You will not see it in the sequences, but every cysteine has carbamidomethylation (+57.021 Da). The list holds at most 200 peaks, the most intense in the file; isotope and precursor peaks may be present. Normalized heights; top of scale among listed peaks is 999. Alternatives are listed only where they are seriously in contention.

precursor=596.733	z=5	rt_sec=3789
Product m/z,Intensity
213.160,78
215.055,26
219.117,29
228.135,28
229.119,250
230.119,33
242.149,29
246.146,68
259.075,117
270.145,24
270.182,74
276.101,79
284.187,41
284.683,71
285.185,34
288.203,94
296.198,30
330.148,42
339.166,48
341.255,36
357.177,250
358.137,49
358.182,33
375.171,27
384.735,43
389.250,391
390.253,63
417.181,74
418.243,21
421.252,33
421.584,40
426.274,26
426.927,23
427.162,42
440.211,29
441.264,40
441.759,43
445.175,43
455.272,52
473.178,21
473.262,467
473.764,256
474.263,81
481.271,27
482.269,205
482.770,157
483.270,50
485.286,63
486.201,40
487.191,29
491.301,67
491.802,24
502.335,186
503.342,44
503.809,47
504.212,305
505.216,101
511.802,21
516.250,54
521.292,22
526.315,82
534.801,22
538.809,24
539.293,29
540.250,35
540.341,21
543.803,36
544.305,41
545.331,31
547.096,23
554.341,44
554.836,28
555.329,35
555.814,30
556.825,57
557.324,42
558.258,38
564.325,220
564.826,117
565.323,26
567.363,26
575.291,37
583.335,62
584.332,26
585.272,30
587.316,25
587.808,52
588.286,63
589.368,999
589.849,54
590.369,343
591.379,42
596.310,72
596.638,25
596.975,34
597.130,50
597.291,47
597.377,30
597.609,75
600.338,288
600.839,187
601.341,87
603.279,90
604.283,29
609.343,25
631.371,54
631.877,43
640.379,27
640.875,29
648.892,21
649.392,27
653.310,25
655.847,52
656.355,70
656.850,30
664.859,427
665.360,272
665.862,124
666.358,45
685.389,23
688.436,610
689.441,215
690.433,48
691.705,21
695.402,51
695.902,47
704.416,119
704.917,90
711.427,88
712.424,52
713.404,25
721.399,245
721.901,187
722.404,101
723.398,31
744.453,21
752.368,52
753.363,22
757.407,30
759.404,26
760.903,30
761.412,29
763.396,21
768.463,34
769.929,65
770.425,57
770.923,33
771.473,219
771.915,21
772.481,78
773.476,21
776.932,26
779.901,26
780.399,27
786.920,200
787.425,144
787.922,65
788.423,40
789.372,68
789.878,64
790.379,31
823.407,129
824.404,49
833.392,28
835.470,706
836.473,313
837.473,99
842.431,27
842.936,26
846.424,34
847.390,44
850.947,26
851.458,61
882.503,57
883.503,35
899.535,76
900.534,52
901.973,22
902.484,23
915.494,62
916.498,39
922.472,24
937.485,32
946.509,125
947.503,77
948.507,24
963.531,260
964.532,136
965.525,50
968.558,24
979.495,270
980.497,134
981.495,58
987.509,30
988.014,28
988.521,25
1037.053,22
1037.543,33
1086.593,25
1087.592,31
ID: RANIAGKPVVTATQMLESMIKNPRPTR
Conf.: confident
Lower-ranked matches: none
Elemental formula: C127H223N41O37S2
Monoisotopic mass: 2978.6270 Da
Matched intensity: 25%
From protein: Pyruvate kinase (Esi_0349_0012, D7FYR2)
Location: 289-315
Neutral mass: 2978.629 Da
Order taken from the database: R1-I4, I20-R27
Peak assignments: 664.859: y11^2, 600.338: y10^2, 665.360: y11^2+i, 721.399: y12^2, 786.920: y13^2, 600.839: y10^2+i, 721.901: y12^2+i, 787.425: y13^2+i, 665.862: y11^2+2i, 704.416: b14^2, 722.404: y12^2+2i, 704.917: b14^2+i, 711.427: b7, 601.341: y10^2+2i, 526.315: b5, 656.355: y11-NH3^2, 491.301: y8^2, 787.922: y13^2+2i, 769.929: b15^2, 583.335: b6, 770.425: b15^2+i, 556.825: y9^2, 631.371: b13-H2O^2, 589.849: b12^2, 712.424: b7+i, 655.847: y11-H2O^2, 455.272: b4, 695.402: b14-H2O^2, 695.902: b14-H2O^2+i, 503.809: b10^2, 666.358: y11^2+3i, 554.341: b11^2, 631.877: b13-H2O^2+i, 557.324: y9^2+i, 788.423: y13^2+3i, 770.923: b15^2+2i, 723.398: y6-NH3, 545.331: b11-H2O^2, 296.198: int(PVV), 987.509: y17^2, 242.149: int(IAG), 640.875: b13^2+i, 988.014: y17^2+i, 640.379: b13^2, 842.431: y14-NH3^2, 481.271: y12^3, 842.936: y14-NH3^2+i, 850.947: y14^2, 1086.593: y19^2, 988.521: y17^2+2i, 609.343: y5-NH3, 491.802: y8^2+i, 1037.053: y18^2, 691.705: y18^3
Probably co-isolated: DLQM(ox)VSITLR/2 at m/z 596.32, with 229.119: b2, 288.203: y2, 357.177: b3, 389.250: y3, 502.335: y4, 504.212: b4, 589.368: y5, 603.279: b5, 688.436: y6, 835.470: y7, 963.531: y8

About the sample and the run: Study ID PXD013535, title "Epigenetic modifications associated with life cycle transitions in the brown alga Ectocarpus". organism=Ectocarpus siliculosus. Recorded for this sample: strain: Ec32; material: histones from isolated nuclei; extract: acid-extracted histones, SDS-PAGE gel band, protease digest. Proteins were digested with trypsin. Note that the data were acquired on Q Exactive HF-X with HCD fragmentation.